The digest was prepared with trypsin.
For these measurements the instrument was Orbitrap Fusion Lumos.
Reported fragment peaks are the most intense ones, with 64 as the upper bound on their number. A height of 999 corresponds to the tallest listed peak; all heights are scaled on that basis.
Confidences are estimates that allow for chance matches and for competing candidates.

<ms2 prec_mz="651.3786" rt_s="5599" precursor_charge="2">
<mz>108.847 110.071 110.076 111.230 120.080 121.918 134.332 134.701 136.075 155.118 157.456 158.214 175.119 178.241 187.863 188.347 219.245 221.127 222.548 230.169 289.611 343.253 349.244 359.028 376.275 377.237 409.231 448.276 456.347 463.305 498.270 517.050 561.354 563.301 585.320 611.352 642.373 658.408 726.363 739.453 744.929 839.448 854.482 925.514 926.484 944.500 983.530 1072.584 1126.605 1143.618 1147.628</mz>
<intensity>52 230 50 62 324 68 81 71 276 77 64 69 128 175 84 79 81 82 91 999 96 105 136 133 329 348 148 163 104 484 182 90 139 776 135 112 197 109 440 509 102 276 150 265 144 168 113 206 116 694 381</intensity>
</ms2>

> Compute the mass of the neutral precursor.
Neutral mass = 2 × (m/z − 1.00728) = 1300.743 Da.

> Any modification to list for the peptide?
Yes, a TMT 6/10/11-plex tag on the N-terminus and a TMT 6/10/11-plex tag on K7.

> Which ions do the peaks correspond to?
230.17 (whole tag) | 563.30 (b_3) | 739.45 (y_4) | 463.31 (y_2) | 726.36 (b_4) | 377.24 (b_1) | 376.28 (y_1) | 120.08 (imm F) | 136.08 (imm Y) | 839.45 (b_5) | 925.51 (y_6) | 642.37 (precursor-H2O(2+)) | 448.28 (b_2) | 854.48 (y_5) | 926.48 (b_6) | 349.24 (a_1)

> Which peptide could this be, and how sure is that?
(+229.16)-FADYISK(+229.16)
Match probability: 99%
Other possibilities: none

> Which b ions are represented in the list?
b1, b2, b3, b4, b5 and b6.

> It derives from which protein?
PRA1 family protein (ARL6IP5, A0ABI7W5B2), residues 179 to 185.

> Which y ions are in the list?
y1, y2, y4, y5 and y6.